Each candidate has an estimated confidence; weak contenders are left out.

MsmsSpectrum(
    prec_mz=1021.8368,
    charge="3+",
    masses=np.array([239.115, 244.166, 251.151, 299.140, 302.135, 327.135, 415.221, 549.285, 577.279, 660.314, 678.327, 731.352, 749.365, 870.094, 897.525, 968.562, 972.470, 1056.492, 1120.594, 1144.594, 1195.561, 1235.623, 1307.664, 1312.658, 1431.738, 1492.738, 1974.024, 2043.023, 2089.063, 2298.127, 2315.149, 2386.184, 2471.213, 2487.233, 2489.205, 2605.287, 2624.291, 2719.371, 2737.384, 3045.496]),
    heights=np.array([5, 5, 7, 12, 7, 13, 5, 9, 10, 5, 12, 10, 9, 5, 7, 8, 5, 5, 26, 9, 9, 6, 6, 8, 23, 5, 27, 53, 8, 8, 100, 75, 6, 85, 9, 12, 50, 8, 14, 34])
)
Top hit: YYLHTAPEDLTGRDPVDVFGAALSHYR
Confidence in the match: fairly confident
Chemical formula: C139H203N37O42; Calculated mass: 3062.4886 Da; Explained intensity: 74%; Cleavages seen: 10 of 26; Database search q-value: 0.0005; Order taken from the database: P7-E8, L10-D14, P15-V16, V18-R27
Fragment ions:
239.115 int. HT
251.151 int. LH
299.140 a(2)
327.135 b(2)
549.285 a(4)
577.279 b(4)
660.314 b(5)-H2O
678.327 b(5)
731.352 b(6)-H2O
749.365 b(6)
972.470 b(17)(2+)
1120.594 y(10)
1235.623 y(11)
1312.658 y(24)(2+)
1431.738 y(13)
1974.024 y(18)
2089.063 y(19)
2298.127 y(21)-NH3
2315.149 y(21)
2386.184 y(22)
2487.233 y(23)
2624.291 y(24)
2719.371 y(25)-H2O
2737.384 y(25)

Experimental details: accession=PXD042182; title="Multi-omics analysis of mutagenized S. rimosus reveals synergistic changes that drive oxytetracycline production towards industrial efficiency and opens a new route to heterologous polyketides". In terms of species, the sample is from Streptomyces rimosus subsp. rimosus. Recorded for this sample: material: cells. Proteins were subjected to digestion with trypsin. Recorded on Q Exactive HF. Peaks come from MaxQuant's processed lists, in which most multiply charged fragments are given as 1+.